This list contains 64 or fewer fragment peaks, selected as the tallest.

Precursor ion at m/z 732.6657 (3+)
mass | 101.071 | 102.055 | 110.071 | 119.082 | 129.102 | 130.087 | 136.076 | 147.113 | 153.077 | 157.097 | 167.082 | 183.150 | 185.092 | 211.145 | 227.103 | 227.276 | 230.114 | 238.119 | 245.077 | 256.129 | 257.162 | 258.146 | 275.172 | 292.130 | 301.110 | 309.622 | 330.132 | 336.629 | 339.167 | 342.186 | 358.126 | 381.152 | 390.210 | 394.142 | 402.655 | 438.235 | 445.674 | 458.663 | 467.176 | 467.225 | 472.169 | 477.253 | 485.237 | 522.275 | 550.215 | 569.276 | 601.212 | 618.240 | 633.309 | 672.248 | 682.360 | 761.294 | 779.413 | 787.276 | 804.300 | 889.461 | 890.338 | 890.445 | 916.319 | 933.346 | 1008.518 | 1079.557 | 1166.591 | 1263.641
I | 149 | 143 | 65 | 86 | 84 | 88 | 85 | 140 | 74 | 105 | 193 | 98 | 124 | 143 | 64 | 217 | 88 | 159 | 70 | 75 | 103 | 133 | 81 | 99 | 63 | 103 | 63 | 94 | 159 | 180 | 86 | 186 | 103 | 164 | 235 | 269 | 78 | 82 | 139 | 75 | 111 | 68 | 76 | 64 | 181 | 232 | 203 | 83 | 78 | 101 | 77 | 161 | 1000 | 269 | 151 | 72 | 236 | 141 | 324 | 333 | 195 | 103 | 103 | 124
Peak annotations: 101.071 = immonium Q | 102.055 = immonium E | 110.071 = immonium H | 129.102 = y1-H2O | 130.087 = y1-NH3 | 136.076 = immonium Y | 147.113 = y1 | 153.077 = a1 | 157.097 = int. PS-CO | 167.082 = int. PS-H2O | 183.150 = int. PL-CO | 185.092 = int. PS | 211.145 = int. PL | 227.103 = int. EP | 230.114 = int. TQ | 238.119 = int. PSA-H2O | 245.077 = int. DE | 256.129 = int. PSA | 257.162 = y2-H2O | 258.146 = y2-NH3 | 275.172 = y2 | 292.130 = int. YQ | 301.110 = b5-NH3^2+ | 309.622 = b5^2+ | 336.629 = b6-NH3^2+ | 342.186 = int. PLM | 381.152 = int. HNE | 390.210 = y6^2+ | 394.142 = b7-NH3^2+ | 402.655 = b7^2+ | 438.235 = y3 | 458.663 = b8-NH3^2+ | 467.176 = b8^2+ | 472.169 = b4-NH3 | 485.237 = int. PSATQ | 550.215 = b10-H2O^2+ | 569.276 = y4 | 601.212 = b5-NH3 | 618.240 = b5 | 633.309 = int. PLMYQ | 672.248 = b6-NH3 | 682.360 = y5 | 779.413 = y6 | 787.276 = b7-NH3 | 804.300 = b7 | 890.445 = y7-NH3 | 916.319 = b8-NH3 | 933.346 = b8 | 1008.518 = y8 | 1079.557 = y9 | 1166.591 = y10 | 1263.641 = y11
Likeliest peptide: [Carbamyl]-HGHNEADEPSATQPLMYQK
Est. probability: 85%
PTMs: carbamylation on the N-terminus | Formula: C92H138N28O33S | Calculated monoisotopic mass: 2194.9702 Da | Precursor mass error: +2.3 ppm | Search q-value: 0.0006 | Precursor neutral mass: 2194.975 Da | Order not shown by the fragments: H1-E5, A6-D7, T12-Q13

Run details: Protein cleavage by trypsin. Dissociation method: HCD.